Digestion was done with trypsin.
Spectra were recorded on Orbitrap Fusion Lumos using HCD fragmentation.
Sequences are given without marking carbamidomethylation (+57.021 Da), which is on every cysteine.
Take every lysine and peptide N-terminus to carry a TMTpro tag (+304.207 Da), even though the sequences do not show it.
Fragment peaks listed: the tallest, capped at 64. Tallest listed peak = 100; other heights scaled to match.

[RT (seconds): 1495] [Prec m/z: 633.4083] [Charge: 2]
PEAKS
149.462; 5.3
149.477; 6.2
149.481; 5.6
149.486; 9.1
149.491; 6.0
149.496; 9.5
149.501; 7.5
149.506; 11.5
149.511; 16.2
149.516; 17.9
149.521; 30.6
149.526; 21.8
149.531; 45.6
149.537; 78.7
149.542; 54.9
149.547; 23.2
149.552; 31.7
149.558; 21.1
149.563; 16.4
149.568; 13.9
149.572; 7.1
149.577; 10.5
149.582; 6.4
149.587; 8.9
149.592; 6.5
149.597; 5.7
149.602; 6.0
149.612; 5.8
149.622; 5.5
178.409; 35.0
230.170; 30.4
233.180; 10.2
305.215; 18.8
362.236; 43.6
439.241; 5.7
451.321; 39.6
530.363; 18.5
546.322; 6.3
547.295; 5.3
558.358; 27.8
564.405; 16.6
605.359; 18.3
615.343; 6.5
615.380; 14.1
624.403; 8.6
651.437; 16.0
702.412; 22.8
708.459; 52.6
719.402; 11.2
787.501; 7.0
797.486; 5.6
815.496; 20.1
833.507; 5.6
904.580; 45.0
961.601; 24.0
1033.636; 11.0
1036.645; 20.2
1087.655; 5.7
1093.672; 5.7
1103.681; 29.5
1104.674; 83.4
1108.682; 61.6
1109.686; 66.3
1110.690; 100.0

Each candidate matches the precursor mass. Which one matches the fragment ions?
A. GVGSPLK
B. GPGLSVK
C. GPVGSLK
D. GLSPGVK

Pick C, GPVGSLK.

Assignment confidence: confident
Labelled peaks: 305.215 intact tag, 362.236 b1, 451.321 y1, 530.363 a3, 558.358 b3, 564.405 y2, 615.380 b4, 624.403 prec-18(2+), 651.437 y3, 702.412 b5, 708.459 y4, 787.501 a6, 797.486 b6-18, 815.496 b6, 904.580 y6